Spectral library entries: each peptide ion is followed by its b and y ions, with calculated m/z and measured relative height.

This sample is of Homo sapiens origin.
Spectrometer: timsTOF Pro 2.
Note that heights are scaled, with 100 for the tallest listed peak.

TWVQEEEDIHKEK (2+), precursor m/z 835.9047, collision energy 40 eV
404.250 100 y3
644.304 99 b5
654.393 86 y5
769.420 72 y6
1017.416 89 b8
1027.505 8 y8

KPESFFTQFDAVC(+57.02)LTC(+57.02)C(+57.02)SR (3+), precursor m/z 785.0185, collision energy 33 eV
355.198 64 b3
398.676 73 y6(2+)
422.182 43 y3
478.691 83 y7(2+)
483.240 57 b8(2+)
528.225 75 y8(2+)
556.774 36 b9(2+)
563.744 52 y9(2+)
582.212 74 y4
614.288 100 b10(2+)
649.806 74 b11(2+)
683.260 83 y5
699.340 53 b12(2+)
736.366 19 b6
779.356 57 b13(2+)
796.344 29 y6
837.414 33 b7
956.375 42 y7
956.413 34 y15(2+)
965.473 25 b8
966.437 40 b16(2+)
1055.443 34 y8
1126.480 3 y9
1227.568 32 b10
1241.507 32 y10
1298.605 26 b11
1388.576 27 y11

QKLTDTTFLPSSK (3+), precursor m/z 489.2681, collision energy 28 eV
234.145 26 y2
257.161 42 b2
321.177 27 y3
370.245 20 b3
418.230 22 y4
471.293 24 b4
531.314 100 y5
586.320 27 b5
669.369 30 y12(2+)
678.382 48 y6
687.367 24 b6
779.430 13 y7
788.415 27 b7
880.477 32 y8
935.483 9 b8

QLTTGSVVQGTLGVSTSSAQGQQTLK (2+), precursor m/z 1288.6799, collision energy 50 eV
489.303 96 y4
588.299 62 b6
674.383 91 y6
687.367 69 b7
802.442 100 y7
1185.647 78 b12
1235.623 16 y12
1391.713 57 y14

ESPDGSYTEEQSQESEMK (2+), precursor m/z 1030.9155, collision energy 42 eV
486.183 67 b5
573.215 87 b6
837.326 97 b8
966.420 100 y8
1095.462 31 y9
1325.553 56 y11